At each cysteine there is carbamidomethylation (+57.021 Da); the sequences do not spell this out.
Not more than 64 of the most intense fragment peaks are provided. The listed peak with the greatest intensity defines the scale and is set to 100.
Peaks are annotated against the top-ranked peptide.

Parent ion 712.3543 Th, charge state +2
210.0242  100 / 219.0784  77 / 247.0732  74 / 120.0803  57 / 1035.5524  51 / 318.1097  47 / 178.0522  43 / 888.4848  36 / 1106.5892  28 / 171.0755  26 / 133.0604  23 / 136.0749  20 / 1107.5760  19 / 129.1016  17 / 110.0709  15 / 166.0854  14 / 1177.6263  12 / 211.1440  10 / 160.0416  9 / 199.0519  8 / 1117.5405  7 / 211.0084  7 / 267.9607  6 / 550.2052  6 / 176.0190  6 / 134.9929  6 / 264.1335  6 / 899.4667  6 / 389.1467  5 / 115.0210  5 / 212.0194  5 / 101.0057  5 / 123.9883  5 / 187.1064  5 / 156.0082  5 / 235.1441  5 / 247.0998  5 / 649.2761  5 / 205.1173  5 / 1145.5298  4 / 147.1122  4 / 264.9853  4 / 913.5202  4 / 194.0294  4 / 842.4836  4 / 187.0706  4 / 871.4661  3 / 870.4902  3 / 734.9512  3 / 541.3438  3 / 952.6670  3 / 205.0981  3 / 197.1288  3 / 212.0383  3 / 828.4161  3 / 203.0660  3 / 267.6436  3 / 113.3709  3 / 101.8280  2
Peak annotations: F immonium = 120.0803, y(1) = 166.0854, internal PI = 211.1440, a(2) = 219.0784, b(2) = 247.0732, b(3) = 318.1097, b(4) = 389.1467, y(7)-17 = 871.4661, y(7) = 888.4848, y(8) = 1035.5524, y(9) = 1106.5892, a(10) = 1117.5405, b(10) = 1145.5298, y(10) = 1177.6263
Peptide: DMAAFNERPIIF
Estimated probability: 0.99
Theoretical neutral mass: 1422.6966 Da
Precursor error: -1.8 ppm
Share of listed intensity explained: 50%
From protein: NADP-dependent malic enzyme (ME1, P48163)
Residues: 393-404
Species: Homo sapiens

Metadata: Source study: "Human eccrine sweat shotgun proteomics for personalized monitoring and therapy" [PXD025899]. The sample analysed here came from Homo sapiens. Digest: trypsin. Instrument = Q Exactive Plus. Where isotope peaks gave a fragment's charge, it was converted to its singly charged m/z.